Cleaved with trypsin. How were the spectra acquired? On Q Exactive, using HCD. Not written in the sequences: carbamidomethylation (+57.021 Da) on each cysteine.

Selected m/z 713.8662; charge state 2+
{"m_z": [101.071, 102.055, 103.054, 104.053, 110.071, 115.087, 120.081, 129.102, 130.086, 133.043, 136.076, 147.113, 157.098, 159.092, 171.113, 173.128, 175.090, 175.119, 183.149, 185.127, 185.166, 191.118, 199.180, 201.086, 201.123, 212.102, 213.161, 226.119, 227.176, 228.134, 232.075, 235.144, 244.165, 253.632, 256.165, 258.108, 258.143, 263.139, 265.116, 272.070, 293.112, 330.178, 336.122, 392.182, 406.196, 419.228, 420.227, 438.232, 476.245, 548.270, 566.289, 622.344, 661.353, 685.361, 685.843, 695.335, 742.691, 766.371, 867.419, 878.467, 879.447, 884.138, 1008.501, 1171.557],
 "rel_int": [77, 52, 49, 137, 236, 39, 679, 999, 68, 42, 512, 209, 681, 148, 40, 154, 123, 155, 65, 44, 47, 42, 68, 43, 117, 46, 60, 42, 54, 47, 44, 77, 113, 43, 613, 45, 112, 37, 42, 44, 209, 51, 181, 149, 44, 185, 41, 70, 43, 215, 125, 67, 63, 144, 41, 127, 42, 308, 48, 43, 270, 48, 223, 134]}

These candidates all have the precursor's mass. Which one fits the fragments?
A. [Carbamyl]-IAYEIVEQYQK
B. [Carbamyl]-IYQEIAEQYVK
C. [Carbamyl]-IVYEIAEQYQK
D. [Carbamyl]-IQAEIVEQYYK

The answer is C.

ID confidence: 90%
Assignments: a1 = 129.102, b1 = 157.098, b2 = 256.165, immonium Y = 136.076, y6 = 766.371, y7 = 879.447, y8 = 1008.501, b4 = 548.270, int. YE = 293.112, y1 = 147.113, b3 = 419.228, int. VYE = 392.182, y9 = 1171.557, y5 = 695.335, y4 = 566.289, y2-NH3 = 258.143, immonium Q = 101.071, int. VY-CO = 235.144, y3 = 438.232, y1-NH3 = 130.086, b5 = 661.353, immonium E = 102.055, int. EQ = 258.108, int. IA = 185.127, int. YEI = 406.196, int. AE = 201.086, int. YE-CO = 265.116, int. VY = 263.139